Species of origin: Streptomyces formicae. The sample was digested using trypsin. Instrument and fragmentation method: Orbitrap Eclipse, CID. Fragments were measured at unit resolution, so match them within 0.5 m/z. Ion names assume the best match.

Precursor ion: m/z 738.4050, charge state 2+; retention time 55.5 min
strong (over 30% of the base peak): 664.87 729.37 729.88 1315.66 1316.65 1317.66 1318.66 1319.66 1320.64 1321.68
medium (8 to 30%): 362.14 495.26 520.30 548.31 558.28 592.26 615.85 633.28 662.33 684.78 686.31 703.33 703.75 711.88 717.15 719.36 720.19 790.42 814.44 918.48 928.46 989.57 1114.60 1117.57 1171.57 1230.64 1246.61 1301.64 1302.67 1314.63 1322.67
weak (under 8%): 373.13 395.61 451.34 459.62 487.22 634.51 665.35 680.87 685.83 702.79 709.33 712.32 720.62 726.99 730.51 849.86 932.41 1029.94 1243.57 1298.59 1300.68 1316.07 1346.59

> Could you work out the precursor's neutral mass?
1474.795 Da; that is (m/z − 1.00728) times 2.

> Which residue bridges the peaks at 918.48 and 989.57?
gap=71.09; residue=alanine (A); residue mass=71.04

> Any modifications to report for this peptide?
Yes. Mods: a TMTpro tag on the N-terminus.

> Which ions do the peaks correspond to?
487.22 is y4; 558.28 is y5; 686.31 is y6; 814.44 is y8; 928.46 is y9; 1114.60 is y10; 362.14 is b1; 548.31 is b2; 662.33 is b3; 719.36 is b4; 790.42 is b5; 918.48 is b6; 989.57 is b7; 1117.57 is b8; 1230.64 is b9; 1301.64 is b10; 520.30 is a2; 729.88 is parent-H2O(2+); 1302.67 is b10 isotope

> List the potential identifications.
(tmtpro)-GWNGAQAQLAR
Confidence: confident, 99%

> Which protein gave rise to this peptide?
AB hydrolase-1 domain-containing protein (KY5_5029c, A0A291QEV7), residues 62 to 72.